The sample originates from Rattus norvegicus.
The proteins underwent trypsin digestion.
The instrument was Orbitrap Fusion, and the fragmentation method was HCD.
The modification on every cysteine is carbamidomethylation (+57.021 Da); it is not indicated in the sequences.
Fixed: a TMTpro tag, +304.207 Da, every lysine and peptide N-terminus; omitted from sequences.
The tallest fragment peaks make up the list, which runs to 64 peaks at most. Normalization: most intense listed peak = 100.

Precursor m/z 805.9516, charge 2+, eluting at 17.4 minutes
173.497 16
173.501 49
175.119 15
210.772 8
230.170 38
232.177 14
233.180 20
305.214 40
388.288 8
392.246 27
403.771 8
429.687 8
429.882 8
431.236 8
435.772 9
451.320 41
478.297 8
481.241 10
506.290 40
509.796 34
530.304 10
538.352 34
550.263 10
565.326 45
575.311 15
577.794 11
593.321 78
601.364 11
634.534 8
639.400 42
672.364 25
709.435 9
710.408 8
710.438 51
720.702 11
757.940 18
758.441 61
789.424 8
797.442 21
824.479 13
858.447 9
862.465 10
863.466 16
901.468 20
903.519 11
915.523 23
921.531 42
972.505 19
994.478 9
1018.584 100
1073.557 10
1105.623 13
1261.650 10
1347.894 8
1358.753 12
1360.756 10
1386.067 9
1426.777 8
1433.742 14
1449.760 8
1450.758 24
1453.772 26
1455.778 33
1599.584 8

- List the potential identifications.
  1. SNSPPNATSK (prob. 99%)

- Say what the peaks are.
  1018.584 -> y7 | 593.321 -> b3 | 710.438 -> y4 | 565.326 -> a3 | 639.400 -> y3 | 921.531 -> y6 | 451.320 -> y1 | 506.290 -> b2 | 305.214 -> intact tag | 509.796 -> y7^2 | 538.352 -> y2 | 392.246 -> b1 | 672.364 -> b4-18 | 797.442 -> p-17^2 | 901.468 -> b6 | 972.505 -> b7 | 575.311 -> b3-18 | 1105.623 -> y8 | 824.479 -> y5 | 903.519 -> y6-18 | 1073.557 -> b8 | 481.241 -> internal PPNAT | 478.297 -> a2

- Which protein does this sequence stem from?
  Phosphatidylinositol-3,4,5-trisphosphate-dependent Rac exchange factor 2 (Prex2, A0ABK0L6V7), residues 1448 to 1457.

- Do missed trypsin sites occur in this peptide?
  Missed cleavages: none.

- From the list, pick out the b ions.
  b1, b2, b3, b6, b7 and b8.

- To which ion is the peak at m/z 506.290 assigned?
  At m/z 506.290 the ion is b2, which denotes the first 2 residues (SN), charge 1+.